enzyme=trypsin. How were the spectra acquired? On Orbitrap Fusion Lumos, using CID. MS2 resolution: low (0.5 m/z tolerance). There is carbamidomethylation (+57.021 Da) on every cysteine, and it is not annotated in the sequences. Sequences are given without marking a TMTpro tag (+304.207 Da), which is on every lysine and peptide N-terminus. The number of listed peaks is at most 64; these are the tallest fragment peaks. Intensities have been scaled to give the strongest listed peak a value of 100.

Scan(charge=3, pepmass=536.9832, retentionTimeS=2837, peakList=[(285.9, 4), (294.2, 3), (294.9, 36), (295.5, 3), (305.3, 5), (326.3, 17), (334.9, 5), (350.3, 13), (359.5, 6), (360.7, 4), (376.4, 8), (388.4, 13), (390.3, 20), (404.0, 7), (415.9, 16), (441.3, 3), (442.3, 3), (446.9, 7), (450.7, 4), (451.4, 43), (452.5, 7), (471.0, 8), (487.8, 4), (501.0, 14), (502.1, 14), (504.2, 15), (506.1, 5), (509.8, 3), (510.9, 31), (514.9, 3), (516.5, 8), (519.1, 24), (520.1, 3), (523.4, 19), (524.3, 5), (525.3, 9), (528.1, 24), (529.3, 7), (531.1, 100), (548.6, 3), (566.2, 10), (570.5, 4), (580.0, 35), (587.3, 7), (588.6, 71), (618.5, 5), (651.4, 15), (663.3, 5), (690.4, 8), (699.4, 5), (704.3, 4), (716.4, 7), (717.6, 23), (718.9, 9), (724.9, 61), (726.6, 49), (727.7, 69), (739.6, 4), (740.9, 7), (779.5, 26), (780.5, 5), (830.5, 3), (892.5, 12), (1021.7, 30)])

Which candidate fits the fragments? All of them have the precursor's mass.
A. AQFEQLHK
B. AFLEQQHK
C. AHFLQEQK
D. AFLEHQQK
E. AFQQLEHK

Candidate E. Matched b and y fragment ions: 9 for A, 9 for B, 4 for C, 5 for D and 14 for E.

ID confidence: almost certain
What each peak is: 451.4 y1; 588.6 y2; 294.9 y2^2; 717.6 y3; 830.5 y4; 415.9 y4^2; 376.4 b1; 523.4 b2; 651.4 b3; 326.3 b3^2; 779.5 b4; 390.3 b4^2; 892.5 b5; 446.9 b5^2; 1021.7 b6; 580.0 b7^2; 471.0 y5-H2O^2; 531.1 precursor-H2O^3; 452.5 y1 isotope; 524.3 b2 isotope; 780.5 b4 isotope